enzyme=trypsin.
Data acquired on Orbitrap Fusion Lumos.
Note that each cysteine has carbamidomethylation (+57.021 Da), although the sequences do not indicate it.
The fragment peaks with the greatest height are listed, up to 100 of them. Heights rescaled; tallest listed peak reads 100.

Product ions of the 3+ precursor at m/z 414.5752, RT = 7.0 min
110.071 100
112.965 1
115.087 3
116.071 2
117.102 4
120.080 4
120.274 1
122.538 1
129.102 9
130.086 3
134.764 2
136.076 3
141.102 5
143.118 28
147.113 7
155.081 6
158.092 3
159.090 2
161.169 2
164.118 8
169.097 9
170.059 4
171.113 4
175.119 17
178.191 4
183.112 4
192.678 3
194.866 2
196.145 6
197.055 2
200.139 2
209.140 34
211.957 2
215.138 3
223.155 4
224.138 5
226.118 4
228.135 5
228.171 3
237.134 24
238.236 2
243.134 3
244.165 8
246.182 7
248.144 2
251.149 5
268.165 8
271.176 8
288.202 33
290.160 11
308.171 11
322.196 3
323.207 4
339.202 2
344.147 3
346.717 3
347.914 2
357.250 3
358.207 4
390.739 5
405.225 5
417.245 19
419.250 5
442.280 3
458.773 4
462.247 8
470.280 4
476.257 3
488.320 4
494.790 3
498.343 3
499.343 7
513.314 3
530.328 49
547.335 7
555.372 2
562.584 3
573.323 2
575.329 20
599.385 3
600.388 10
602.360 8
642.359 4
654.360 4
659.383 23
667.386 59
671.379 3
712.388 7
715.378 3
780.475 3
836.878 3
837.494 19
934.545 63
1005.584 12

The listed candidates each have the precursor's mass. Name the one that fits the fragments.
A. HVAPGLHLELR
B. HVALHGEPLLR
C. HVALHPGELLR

Best fit: A

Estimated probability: 0.99
Fragment assignments: 110.071 imm H, 141.102 internal AP-CO, 143.118 internal VA-CO, 155.081 internal PG, 158.092 y1-NH3, 169.097 internal AP, 171.113 internal VA, 175.119 y1, 209.140 a2, 215.138 internal LE-CO, 223.155 internal LH-CO, 226.118 internal APG, 237.134 b2, 243.134 internal LE, 251.149 internal LH, 268.165 internal VAP, 271.176 y2-NH3, 288.202 y2, 290.160 b3-H2O, 308.171 b3, 339.202 internal APGL, 390.739 y6²⁺, 405.225 b4, 417.245 y3, 419.250 y7²⁺, 458.773 y8-H2O²⁺, 462.247 b5, 530.328 y4, 547.335 a6, 575.329 b6, 667.386 y5, 712.388 b7, 780.475 y6, 837.494 y7, 934.545 y8, 1005.584 y9